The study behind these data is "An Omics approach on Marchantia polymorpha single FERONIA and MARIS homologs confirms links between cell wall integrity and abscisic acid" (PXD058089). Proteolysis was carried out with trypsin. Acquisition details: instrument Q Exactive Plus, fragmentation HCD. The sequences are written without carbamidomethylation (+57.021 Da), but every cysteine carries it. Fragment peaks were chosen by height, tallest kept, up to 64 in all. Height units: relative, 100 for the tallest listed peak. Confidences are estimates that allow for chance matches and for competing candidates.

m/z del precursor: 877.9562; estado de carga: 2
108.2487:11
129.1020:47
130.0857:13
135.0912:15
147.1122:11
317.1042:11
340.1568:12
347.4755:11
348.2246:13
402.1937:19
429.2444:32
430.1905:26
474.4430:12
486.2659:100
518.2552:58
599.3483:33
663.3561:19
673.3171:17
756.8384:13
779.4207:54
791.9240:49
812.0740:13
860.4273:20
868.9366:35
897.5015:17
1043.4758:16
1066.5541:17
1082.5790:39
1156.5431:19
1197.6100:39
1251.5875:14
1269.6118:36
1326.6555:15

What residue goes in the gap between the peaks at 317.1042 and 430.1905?
Here the gap is 113.0863, a match for leucine or isoleucine (L/I) with its residue mass of 113.0841.

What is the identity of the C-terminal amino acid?
The residue is lysine (K).

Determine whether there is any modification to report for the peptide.
No.

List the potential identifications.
{"GDSGLKDGQGQIIGPGQK": "confident, 99%"}

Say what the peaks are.
mz,ion
147.1122,y1
429.2444,y4
486.2659,y5
599.3483,y6
897.5015,y9
1082.5790,y11
1197.6100,y12
663.3561,y13^2+
791.9240,y16^2+
317.1042,b4
430.1905,b5
673.3171,b7
1043.4758,b11
1156.5431,b12
1269.6118,b13
1326.6555,b14
129.1020,y1-H2O
130.0857,y1-NH3
402.1937,a5
868.9366,prec-H2O^2+
340.1568,internal GPGQ